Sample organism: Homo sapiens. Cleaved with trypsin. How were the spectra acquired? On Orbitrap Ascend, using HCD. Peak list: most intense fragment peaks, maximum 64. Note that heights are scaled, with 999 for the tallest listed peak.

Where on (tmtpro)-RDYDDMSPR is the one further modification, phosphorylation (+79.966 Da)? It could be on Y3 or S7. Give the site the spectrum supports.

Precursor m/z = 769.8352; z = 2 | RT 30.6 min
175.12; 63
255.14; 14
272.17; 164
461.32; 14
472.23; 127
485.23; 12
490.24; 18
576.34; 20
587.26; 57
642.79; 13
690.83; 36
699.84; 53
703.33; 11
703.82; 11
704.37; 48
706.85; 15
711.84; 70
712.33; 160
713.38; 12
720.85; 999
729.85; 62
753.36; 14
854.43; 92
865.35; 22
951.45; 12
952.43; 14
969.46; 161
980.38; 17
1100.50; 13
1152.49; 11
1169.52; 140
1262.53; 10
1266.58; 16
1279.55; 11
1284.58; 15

Modification site S7, peptide (tmtpro)-RDYDDMS(ph)PR. Looking at b4 at 854.43, b5 at 969.46 and b6 at 1100.50, the match is with S7, not with Y3.

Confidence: confident, 99%
Marked peaks: 175.12: y1 +R | 272.17: y2 +P | 461.32: b1 +(tmtpro)-R | 576.34: b2 +D | 854.43: b4 +YD | 969.46: b5 +D | 485.23: b5++ | 1100.50: b6 +M | 255.14: y2-NH3 | 472.23: y4-H3PO4 | 587.26: y5-H3PO4 | 865.35: y7-H3PO4 | 980.38: y8-H3PO4 | 951.45: b5-H2O | 952.43: b5-NH3 | 1169.52: b7-H3PO4 | 1266.58: b8-H3PO4 | 720.85: precursor-H3PO4++